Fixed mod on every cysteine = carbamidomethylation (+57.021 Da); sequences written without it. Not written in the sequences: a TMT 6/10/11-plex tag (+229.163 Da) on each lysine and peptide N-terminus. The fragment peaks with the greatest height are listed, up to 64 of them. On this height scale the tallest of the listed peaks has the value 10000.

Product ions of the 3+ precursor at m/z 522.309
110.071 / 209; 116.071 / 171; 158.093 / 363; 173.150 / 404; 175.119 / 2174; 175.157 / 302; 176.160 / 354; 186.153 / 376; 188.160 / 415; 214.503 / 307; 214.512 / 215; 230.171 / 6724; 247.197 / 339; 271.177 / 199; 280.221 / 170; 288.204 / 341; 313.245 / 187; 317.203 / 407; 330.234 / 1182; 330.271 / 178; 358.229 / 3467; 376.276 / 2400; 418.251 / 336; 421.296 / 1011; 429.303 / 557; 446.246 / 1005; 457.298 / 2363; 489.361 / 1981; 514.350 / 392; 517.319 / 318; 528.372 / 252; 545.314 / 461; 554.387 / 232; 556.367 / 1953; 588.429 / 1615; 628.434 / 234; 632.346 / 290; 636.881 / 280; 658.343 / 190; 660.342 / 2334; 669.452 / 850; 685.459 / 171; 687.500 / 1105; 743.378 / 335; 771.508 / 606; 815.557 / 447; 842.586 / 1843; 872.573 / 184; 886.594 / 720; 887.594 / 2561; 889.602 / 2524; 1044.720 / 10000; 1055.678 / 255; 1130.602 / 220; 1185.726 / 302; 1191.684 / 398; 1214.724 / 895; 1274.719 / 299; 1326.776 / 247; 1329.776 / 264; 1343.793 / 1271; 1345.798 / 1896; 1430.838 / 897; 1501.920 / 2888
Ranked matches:
1) SEVDM[+15.9949]LKIR, probability 90%
PTMs: oxidation on M5; Monoisotopic mass: 1563.9060 Da; Matched intensity: 23%; Backbone bonds with an ion: 6 of 8; Observed mass: 1563.905 Da
Assigned peaks:
y1-NH3: 158.093
y1: 175.119
intact tag: 230.171
y2-NH3: 271.177
y2: 288.204
b1: 317.203
a2: 418.251
b2: 446.246
a3: 517.319
b3: 545.314
y3-NH3: 628.434
a4: 632.346
b4: 660.342
b5-CH4SO: 743.378
y7-CH4SO: 1055.678

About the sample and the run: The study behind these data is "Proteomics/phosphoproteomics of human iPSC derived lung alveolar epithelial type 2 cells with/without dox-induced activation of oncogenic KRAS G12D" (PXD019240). Sample from Homo sapiens. Recorded for this sample: strain: iPSC line with NKX2-1 GFP and SFTPC tdTomato reporters; material: iPSC-derived alveolar epithelial type 2 cells; genotype: doxycycline-inducible KRAS G12D in AAVS1; extract: whole proteome; tmt mix: doxycycline vs vehicle. Proteins were digested with trypsin. Measured on Q Exactive HF-X. Fragment peaks have been charge-reduced to 1+ wherever their charge could be determined.